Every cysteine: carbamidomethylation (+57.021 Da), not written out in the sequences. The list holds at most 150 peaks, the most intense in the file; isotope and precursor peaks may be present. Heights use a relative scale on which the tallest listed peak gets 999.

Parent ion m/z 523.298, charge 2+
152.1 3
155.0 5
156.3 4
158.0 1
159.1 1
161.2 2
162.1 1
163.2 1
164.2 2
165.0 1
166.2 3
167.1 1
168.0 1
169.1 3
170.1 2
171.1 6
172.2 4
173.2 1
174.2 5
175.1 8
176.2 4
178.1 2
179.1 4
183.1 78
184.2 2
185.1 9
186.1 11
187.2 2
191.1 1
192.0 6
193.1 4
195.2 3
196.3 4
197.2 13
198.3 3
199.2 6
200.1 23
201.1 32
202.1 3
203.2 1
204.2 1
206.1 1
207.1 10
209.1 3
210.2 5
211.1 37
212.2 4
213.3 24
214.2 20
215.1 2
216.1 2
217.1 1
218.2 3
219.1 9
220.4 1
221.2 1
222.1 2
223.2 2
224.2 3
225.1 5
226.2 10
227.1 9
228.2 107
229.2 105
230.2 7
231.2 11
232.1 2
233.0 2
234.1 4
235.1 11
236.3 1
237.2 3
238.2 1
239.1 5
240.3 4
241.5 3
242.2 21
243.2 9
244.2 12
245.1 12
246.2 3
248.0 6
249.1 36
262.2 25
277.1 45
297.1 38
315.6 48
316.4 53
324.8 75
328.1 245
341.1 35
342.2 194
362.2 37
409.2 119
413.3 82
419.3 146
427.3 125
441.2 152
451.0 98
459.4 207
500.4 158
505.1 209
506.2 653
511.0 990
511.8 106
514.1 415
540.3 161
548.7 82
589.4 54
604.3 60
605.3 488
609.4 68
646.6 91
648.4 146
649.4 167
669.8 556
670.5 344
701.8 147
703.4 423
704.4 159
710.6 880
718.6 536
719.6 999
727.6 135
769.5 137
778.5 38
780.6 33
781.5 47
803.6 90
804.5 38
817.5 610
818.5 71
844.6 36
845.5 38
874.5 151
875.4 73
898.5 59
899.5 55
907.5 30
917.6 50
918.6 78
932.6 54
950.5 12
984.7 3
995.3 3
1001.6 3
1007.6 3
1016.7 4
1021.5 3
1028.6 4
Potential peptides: {"IDVLVSGSQK": 0.99}
Elemental formula: C45H80N12O16
Cleavages seen: 8 of 9
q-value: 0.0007
Protein: Aminotransferase, class V (NWMN_1616, A0A0H3K8Z8)
Protein positions: 186-195
Observed mass: 1044.581 Da
Peak assignments: 201.1 = a(2); 211.1 = b(2)-H2O; 328.1 = b(3); 362.2 = y(3); 409.2 = y(8)(2+); 413.3 = a(4); 419.3 = y(4); 441.2 = b(4); 506.2 = y(5); 514.1 = parent-H2O(2+); 540.3 = b(5); 605.3 = y(6); 609.4 = b(6)-H2O; 718.6 = y(7); 817.5 = y(8); 818.5 = y(8) isotope; 899.5 = b(9); 932.6 = y(9)

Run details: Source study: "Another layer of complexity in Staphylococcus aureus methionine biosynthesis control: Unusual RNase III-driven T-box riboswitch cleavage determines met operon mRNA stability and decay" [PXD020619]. Sample: Staphylococcus aureus subsp. aureus str. Newman. Protein digestion was performed with trypsin. Expect fragment mass errors of up to 0.5 m/z.